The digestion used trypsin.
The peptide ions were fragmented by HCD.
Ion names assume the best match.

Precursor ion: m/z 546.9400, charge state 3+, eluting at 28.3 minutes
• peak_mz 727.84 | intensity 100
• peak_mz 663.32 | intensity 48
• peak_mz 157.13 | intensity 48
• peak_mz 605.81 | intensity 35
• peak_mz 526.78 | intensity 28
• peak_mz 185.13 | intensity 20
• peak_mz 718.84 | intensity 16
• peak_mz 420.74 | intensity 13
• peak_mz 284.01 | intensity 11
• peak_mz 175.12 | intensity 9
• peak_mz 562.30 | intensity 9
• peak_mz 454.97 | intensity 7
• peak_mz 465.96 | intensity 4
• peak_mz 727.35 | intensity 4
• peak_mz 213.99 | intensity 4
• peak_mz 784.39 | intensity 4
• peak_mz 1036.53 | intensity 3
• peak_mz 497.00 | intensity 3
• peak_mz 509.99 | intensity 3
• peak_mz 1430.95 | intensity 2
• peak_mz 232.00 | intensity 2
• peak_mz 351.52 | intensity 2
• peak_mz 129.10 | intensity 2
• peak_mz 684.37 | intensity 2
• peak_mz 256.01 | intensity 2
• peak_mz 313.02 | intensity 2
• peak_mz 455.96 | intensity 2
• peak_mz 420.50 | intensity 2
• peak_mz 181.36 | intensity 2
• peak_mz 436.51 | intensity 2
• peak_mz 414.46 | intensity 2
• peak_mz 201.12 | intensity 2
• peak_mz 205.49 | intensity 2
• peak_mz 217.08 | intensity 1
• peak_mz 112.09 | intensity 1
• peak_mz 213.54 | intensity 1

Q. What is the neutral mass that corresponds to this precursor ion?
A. 1637.798 Da, the result of (m/z minus 1.00728) times 3.

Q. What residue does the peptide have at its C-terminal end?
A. Residue: arginine (R).

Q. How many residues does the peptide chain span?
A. 15 residues in total.

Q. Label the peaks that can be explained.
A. 175.12 is y1; 684.37 is y6; 420.74 is y7^2; 526.78 is y9^2; 562.30 is y10^2; 605.81 is y11^2; 663.32 is y12^2; 727.84 is y13^2; 784.39 is y14^2; 185.13 is b2; 718.84 is y13-18^2; 157.13 is a2; 112.09 is immonium R-17

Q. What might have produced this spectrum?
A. ALQ[Deamidated]DSAPDRPSPVER
Certainty: very high